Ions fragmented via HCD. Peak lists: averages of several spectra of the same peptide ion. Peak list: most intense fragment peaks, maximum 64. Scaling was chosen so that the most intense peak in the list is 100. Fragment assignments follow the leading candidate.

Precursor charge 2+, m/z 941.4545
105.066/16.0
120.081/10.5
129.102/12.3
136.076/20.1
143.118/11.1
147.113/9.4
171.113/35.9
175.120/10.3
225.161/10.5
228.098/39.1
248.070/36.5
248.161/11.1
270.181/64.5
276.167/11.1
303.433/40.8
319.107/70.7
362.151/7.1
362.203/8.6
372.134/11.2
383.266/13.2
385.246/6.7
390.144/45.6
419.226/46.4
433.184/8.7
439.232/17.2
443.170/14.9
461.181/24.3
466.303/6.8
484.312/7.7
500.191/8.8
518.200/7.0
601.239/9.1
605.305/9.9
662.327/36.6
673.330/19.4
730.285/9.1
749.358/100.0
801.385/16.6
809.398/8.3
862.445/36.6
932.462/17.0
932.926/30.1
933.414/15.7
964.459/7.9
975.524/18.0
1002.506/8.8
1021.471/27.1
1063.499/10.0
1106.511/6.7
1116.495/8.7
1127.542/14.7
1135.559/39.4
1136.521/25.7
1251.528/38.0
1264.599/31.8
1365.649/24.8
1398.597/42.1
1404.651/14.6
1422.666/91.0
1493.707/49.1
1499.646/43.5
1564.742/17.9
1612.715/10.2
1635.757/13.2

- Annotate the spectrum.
  y1 +R (175.120) | y2 +T (276.167) | y3 +Y (439.232) | y5 +SF (673.330) | y6 +Q (801.385) | y7 +Y (964.459) | y8 +G (1021.471) | y10 +DD (1251.528) | y11 +F (1398.597) | y12 +T (1499.646) | y13 +L (1612.715) | b2 +AV (171.113) | b3 +V (270.181) | b4 +L (383.266) | b5 +T (484.312) | b5-H2O (466.303) | b10-H2O (1063.499) | a2 (143.118) | precursor-H2O²⁺ (932.462) | LTF internal (362.203) | imm. F (120.081) | imm. Y (136.076)

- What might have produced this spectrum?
  - AVVLTFDDGYQSFYTR	99%